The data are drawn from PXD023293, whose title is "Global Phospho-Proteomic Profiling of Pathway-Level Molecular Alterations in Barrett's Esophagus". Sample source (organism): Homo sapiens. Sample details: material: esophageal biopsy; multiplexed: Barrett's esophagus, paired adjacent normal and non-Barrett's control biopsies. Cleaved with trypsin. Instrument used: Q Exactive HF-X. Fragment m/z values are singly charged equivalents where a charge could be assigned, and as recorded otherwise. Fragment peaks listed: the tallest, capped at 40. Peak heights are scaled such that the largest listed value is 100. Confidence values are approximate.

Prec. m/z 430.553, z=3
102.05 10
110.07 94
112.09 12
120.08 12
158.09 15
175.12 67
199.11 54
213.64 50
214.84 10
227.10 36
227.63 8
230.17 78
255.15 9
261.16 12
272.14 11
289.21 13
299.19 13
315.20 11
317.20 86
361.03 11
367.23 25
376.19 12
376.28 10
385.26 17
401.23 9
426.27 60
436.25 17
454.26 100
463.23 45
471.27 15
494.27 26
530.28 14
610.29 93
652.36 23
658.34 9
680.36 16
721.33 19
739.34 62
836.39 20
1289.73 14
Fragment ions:
* 102.05 = Imm-E
* 110.07 = Imm-H
* 112.09 = Imm-R-NH3
* 120.08 = Imm-F
* 158.09 = y_1-NH3
* 175.12 = y_1
* 199.11 = int. PE-CO
* 227.10 = int. PE
* 227.63 = b_2^2
* 230.17 = intact tag
* 272.14 = y_2-NH3
* 289.21 = a_1
* 317.20 = b_1
* 376.19 = y_3
* 426.27 = a_2
* 436.25 = b_2-H2O
* 454.26 = b_2
* 463.23 = y_4
* 610.29 = y_5
* 652.36 = a_4
* 680.36 = b_4
* 721.33 = y_6-H2O
* 739.34 = y_6
* 836.39 = y_7
Proposed sequence: (tmt)-SHPEFSSNR (prob. 0.99)
Modified residues: a TMT 6/10/11-plex tag on the N-terminus | Formula: C52[13C]4H85N16[15N]O18 | Share of listed intensity explained: 79% | Backbone bonds with an ion: 7 of 8